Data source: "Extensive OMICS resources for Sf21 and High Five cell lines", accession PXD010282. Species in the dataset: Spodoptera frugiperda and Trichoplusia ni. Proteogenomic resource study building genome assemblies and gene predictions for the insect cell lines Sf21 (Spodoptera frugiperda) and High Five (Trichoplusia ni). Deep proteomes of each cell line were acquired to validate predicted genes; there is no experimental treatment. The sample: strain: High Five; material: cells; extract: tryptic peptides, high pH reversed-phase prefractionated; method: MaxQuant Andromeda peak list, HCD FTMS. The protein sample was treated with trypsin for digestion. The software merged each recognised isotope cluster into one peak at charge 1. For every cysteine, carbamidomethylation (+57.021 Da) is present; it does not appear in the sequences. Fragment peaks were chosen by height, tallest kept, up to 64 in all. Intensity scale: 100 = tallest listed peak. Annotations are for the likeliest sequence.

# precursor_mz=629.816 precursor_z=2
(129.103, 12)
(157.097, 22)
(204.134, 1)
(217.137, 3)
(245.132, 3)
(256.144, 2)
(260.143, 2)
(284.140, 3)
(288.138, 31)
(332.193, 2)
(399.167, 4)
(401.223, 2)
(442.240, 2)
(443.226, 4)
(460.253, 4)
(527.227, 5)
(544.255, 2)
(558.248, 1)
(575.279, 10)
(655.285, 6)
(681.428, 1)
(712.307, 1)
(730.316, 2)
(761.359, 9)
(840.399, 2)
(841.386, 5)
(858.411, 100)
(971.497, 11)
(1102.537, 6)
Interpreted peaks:
y2 +GK 204.134
y3 +Q 332.193
y4 +Q 460.253
y5 +D 575.279
y6 +W 761.359
y7 +P 858.411
y8 +L 971.497
y9 +M 1102.537
b1 +(carb)-I 157.097
b2 +M 288.138
b3 +L 401.223
y4-H2O 442.240
y4-NH3 443.226
y5-NH3 558.248
y7-H2O 840.399
y7-NH3 841.386
a1 129.103
a2 260.143
internal-ML-CO 217.137
internal-ML 245.132
internal-PW-CO 256.144
internal-PW 284.140
internal-PWD 399.167
internal-PWDQ 527.227
internal-PWDQQ 655.285
internal-PWDQQG 712.307
Best hit: (carb)-IMLPWDQQGK (prob. 0.90)
Elemental formula: C56H87N15O16S
Share of listed intensity explained: 98%
Backbone bonds with an ion: 8 of 9
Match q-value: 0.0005